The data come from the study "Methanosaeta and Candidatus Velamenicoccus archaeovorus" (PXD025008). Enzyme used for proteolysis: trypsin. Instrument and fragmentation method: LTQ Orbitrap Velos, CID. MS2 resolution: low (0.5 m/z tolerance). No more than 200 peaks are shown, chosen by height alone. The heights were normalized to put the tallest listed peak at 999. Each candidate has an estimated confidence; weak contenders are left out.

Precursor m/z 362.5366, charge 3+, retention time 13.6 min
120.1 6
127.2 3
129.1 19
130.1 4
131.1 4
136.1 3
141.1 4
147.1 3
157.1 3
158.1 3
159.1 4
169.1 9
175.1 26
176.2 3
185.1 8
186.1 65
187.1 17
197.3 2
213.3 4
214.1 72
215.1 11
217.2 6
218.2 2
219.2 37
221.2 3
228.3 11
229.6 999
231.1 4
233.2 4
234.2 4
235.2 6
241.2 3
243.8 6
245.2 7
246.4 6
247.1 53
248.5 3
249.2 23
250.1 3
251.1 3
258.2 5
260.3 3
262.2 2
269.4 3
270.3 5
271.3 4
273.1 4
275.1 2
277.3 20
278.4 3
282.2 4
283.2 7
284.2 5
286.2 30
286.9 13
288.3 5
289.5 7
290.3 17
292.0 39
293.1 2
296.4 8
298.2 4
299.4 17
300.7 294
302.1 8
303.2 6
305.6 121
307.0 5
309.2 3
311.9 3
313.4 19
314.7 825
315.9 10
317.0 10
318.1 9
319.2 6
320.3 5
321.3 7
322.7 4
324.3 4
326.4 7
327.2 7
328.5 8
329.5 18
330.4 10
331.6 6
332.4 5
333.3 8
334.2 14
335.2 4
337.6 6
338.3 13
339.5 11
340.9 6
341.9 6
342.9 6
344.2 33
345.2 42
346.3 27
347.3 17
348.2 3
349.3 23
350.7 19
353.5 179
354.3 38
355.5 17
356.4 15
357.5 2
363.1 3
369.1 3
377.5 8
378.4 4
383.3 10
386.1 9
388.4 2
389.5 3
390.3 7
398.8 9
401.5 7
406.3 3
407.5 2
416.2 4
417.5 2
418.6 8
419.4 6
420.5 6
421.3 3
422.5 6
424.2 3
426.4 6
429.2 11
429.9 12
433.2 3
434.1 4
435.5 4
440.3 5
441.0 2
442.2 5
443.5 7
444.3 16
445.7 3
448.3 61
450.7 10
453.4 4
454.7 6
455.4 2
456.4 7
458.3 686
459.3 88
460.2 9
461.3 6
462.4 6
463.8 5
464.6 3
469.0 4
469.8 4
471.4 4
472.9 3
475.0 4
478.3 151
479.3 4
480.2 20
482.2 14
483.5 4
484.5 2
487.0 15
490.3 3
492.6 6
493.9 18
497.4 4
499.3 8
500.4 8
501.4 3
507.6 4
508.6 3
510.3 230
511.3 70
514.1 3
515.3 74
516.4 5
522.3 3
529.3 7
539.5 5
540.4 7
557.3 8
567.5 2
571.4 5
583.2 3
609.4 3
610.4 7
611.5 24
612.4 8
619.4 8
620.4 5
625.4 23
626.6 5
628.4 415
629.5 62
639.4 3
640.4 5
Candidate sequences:
1) VKESALPADR, probability 0.98
Modified residues: none | Error: +0.3 ppm | Intensity explained: 57% | Backbone bonds with an ion: 3 of 9 | Precursor neutral mass: 1084.588 Da | Order not shown by the fragments: V1-A5, P7-D9
Matched peaks:
175.1 → y1
229.6 → y4++
286.2 → y5++
305.6 → b6-H2O++
314.7 → b6++
344.2 → y3-NH3
458.3 → y4
459.3 → y4 isotope
515.3 → b5
516.4 → b5 isotope
625.4 → y6-NH3
626.6 → y6-NH3 isotope
628.4 → b6
629.5 → b6 isotope